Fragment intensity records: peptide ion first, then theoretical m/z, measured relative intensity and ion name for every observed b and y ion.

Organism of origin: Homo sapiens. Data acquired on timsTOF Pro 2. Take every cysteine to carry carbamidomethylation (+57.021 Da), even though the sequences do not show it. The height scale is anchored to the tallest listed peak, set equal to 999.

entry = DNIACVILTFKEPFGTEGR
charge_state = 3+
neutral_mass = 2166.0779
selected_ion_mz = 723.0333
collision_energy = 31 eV
|idx|Mass|Relative intensity|Annotation|
|:---|:---|:---|:---|
|1|230.0771|266|b(2)|
|2|232.1404|110|y(2)|
|3|343.1612|392|b(3)|
|4|382.1903|180|y(7)^2|
|5|414.1983|255|b(4)|
|6|446.7116|98|y(8)^2|
|7|462.2307|219|y(4)|
|8|510.7591|172|y(9)^2|
|9|519.2521|317|y(5)|
|10|574.2290|262|b(5)|
|11|584.2933|384|y(10)^2|
|12|634.8171|180|y(11)^2|
|13|666.3206|82|y(6)|
|14|673.2974|180|b(6)|
|15|691.3591|227|y(12)^2|
|16|747.9012|325|y(13)^2|
|17|763.3734|408|y(7)|
|18|786.3815|98|b(7)|
|19|797.4354|266|y(14)^2|
|20|877.4507|681|y(15)^2|
|21|892.4159|168|y(8)|
|22|903.9584|184|b(16)^2|
|23|912.9693|999|y(16)^2|
|24|968.4797|51|b(17)^2|
|25|969.5113|290|y(17)^2|
|26|1000.5132|55|b(9)|
|27|1020.5109|86|y(9)|
|28|1147.5817|153|b(10)|
|29|1167.5793|125|y(10)|
|30|1268.6270|39|y(11)|
|31|1381.7111|59|y(12)|

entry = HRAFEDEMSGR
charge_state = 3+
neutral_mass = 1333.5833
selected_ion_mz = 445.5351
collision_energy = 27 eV
|idx|Mass|Relative intensity|Annotation|
|:---|:---|:---|:---|
|1|294.1673|317|b(2)|
|2|319.1725|809|y(3)|
|3|321.1613|325|b(5)^2|
|4|365.2044|174|b(3)|
|5|378.6748|999|b(6)^2|
|6|443.1961|531|b(7)^2|
|7|450.2129|729|y(4)|
|8|512.2728|214|b(4)|
|9|579.2555|555|y(5)|
|10|599.2695|650|y(10)^2|
|11|641.3154|555|b(5)|
|12|694.2825|619|y(6)|
|13|756.3423|595|b(6)|

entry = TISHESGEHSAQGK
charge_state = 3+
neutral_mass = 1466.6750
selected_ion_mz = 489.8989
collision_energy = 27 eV
|idx|Mass|Relative intensity|Annotation|
|:---|:---|:---|:---|
|1|302.1711|147|b(3)|
|2|314.1641|169|y(6)^2|
|3|332.1928|390|y(3)|
|4|356.6667|153|b(7)^2|
|5|378.6854|80|y(7)^2|
|6|403.2299|338|y(4)|
|7|407.1961|415|y(8)^2|
|8|439.2299|70|b(4)|
|9|450.7121|268|y(9)^2|
|10|489.7174|268|b(9)^2|
|11|490.2620|782|y(5)|
|12|515.2334|373|y(10)^2|
|13|533.2334|137|b(10)^2|
|14|568.2725|204|b(5)|
|15|568.7520|271|b(11)^2|
|16|583.7629|610|y(11)^2|
|17|627.2789|999|y(12)^2|
|18|627.3209|358|y(6)|
|19|632.7812|252|b(12)^2|
|20|661.2920|233|b(13)^2|
|21|683.8209|179|y(13)^2|
|22|712.3260|118|b(7)|
|23|756.3635|249|y(7)|
|24|813.3849|306|y(8)|
|25|841.3687|96|b(8)|
|26|900.4170|348|y(9)|
|27|978.4276|67|b(9)|
|28|1029.4596|677|y(10)|
|29|1065.4596|201|b(10)|

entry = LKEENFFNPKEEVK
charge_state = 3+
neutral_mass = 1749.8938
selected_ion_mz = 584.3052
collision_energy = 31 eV
|idx|Mass|Relative intensity|Annotation|
|:---|:---|:---|:---|
|1|246.1812|434|y(2)|
|2|365.2107|271|y(6)^2|
|3|375.2238|565|y(3)|
|4|495.7664|543|y(8)^2|
|5|504.2664|543|y(4)|
|6|511.7507|749|b(8)^2|
|7|560.2771|119|b(9)^2|
|8|569.3006|467|y(9)^2|
|9|614.3144|543|b(5)|
|10|624.3246|250|b(10)^2|
|11|626.3220|261|y(10)^2|
|12|632.3614|445|y(5)|
|13|690.8433|673|y(11)^2|
|14|729.4141|945|y(6)|
|15|755.3646|130|y(12)^2|
|16|761.3828|619|b(6)|
|17|819.4121|999|y(13)^2|
|18|843.4570|130|y(7)|
|19|908.4512|271|b(7)|
|20|990.5255|739|y(8)|
|21|1022.4942|109|b(8)|
|22|1137.5939|109|y(9)|
|23|1251.6368|489|y(10)|
|24|1509.7220|576|y(12)|

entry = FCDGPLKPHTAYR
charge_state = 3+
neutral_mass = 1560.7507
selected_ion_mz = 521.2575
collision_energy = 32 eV
|idx|Mass|Relative intensity|Annotation|
|:---|:---|:---|:---|
|1|338.1823|552|y(2)|
|2|409.2194|385|y(3)|
|3|436.7405|125|y(7)^2|
|4|493.2825|354|y(8)^2|
|5|510.2671|468|y(4)|
|6|570.3196|323|y(10)^2|
|7|647.3260|208|y(5)|
|8|744.3787|999|y(6)|
|9|872.4737|323|y(7)|
|10|985.5578|104|y(8)|

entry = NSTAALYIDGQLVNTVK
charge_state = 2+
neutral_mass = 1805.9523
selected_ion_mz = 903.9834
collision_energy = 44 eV
|idx|Mass|Relative intensity|Annotation|
|:---|:---|:---|:---|
|1|303.1299|626|b(3)|
|2|374.1670|144|b(4)|
|3|445.2041|289|b(5)|
|4|461.2718|373|y(4)|
|5|558.2882|253|b(6)|
|6|560.3402|132|y(5)|
|7|721.3515|277|b(7)|
|8|858.5043|999|y(8)|
|9|973.5313|277|y(9)|
|10|1086.6154|156|y(10)|
|11|1249.6787|120|y(11)|
|12|1362.7627|806|y(12)|

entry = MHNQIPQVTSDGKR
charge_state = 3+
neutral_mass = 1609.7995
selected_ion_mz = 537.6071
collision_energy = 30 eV
|idx|Mass|Relative intensity|Annotation|
|:---|:---|:---|:---|
|1|269.1067|195|b(2)|
|2|281.6508|146|y(5)^2|
|3|312.6497|105|b(5)^2|
|4|332.1747|90|y(6)^2|
|5|360.2354|472|y(3)|
|6|361.1761|127|b(6)^2|
|7|383.1496|402|b(3)|
|8|425.2054|129|b(7)^2|
|9|445.7382|84|y(8)^2|
|10|474.7396|148|b(8)^2|
|11|475.2623|96|y(4)|
|12|494.2645|113|y(9)^2|
|13|511.2082|577|b(4)|
|14|550.8066|215|y(10)^2|
|15|562.2944|507|y(5)|
|16|624.2922|779|b(5)|
|17|626.2930|49|b(11)^2|
|18|663.3420|999|y(6)|
|19|721.3450|55|b(6)|
|20|740.3868|29|y(13)^2|
|21|762.4105|433|y(7)|
|22|849.4036|203|b(7)|
|23|890.4690|144|y(8)|
|24|948.4720|121|b(8)|
|25|987.5218|180|y(9)|
|26|1100.6058|100|y(10)|

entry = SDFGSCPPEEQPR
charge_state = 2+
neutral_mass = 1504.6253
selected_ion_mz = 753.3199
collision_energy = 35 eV
|idx|Mass|Relative intensity|Annotation|
|:---|:---|:---|:---|
|1|272.1717|131|y(2)|
|2|350.1347|380|b(3)|
|3|400.2303|333|y(3)|
|4|407.1561|606|b(4)|
|5|494.1881|619|b(5)|
|6|529.2729|143|y(4)|
|7|654.2188|440|b(6)|
|8|751.2715|309|b(7)|
|9|755.3682|630|y(6)|
|10|852.4210|999|y(7)|
|11|1012.4517|630|y(8)|
|12|1099.4836|500|y(9)|
|13|1156.5051|595|y(10)|
|14|1234.4681|274|b(11)|
|15|1303.5736|416|y(11)|